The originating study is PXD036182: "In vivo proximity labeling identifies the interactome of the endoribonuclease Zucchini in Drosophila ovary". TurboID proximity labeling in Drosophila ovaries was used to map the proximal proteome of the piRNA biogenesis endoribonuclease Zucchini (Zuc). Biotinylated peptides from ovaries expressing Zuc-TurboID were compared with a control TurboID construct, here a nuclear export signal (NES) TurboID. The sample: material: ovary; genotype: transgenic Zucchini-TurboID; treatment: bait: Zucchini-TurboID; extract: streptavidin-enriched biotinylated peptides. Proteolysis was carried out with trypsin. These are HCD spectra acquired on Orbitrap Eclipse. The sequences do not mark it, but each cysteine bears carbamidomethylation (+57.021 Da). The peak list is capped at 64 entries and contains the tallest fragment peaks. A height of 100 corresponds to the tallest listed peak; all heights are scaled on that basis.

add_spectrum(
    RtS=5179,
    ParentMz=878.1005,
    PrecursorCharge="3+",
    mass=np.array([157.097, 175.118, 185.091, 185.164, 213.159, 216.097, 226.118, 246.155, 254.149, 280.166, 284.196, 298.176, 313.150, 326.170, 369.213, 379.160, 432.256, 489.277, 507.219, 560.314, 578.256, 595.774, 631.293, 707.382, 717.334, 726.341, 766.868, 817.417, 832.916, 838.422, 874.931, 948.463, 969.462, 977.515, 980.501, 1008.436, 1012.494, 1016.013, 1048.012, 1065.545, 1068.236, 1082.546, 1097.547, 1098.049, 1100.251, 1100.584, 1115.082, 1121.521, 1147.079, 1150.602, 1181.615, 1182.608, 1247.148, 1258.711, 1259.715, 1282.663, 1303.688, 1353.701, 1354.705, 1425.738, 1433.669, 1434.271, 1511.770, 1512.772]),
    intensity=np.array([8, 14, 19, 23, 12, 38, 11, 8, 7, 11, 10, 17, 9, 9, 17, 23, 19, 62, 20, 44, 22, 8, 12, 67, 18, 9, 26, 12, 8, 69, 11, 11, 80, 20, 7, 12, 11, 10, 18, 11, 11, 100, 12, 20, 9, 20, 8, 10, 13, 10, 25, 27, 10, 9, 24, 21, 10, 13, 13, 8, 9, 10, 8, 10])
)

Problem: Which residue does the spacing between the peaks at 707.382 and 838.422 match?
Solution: Between the peaks lies a gap of 131.040, matching methionine (M), for which the residue mass is 131.040.

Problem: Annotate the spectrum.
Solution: y1 +R (175.12); y2 +A (246.16); y4 +SV (432.26); y5 +G (489.28); y6 +A (560.31); y7 +F (707.38); y8 +M (838.42); y9 +M (969.46); y10 +I (1082.55); y11 +V (1181.62); y12 +T (1282.66); y13 +A (1353.70); y15 +SA (1511.77); b2 +TN (216.10); b3 +Y (379.16); b4 +Q (507.22); b5 +A (578.26); b10 (1008.44); b11 +L (1121.52); b15-H2O (1433.67); internal VI-CO (185.16); internal VI (213.16); y11 isotope (1182.61); y13 isotope (1354.71); y15 isotope (1512.77)

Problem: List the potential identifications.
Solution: TNYQAGSTGQLSAATVIMMFAGSVAR
Confidence: 0.99

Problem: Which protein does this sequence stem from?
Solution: Mannose-P-dolichol utilization defect 1 protein homolog (CG3792, Q9VMW8), residues 170 to 195.

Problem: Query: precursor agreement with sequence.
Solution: The deviation from the calculated m/z of 878.1001 is +0.4 ppm.

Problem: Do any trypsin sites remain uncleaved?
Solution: Missed sites: 0.

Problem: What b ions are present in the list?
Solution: b2, b3, b4, b5, b10 and b11.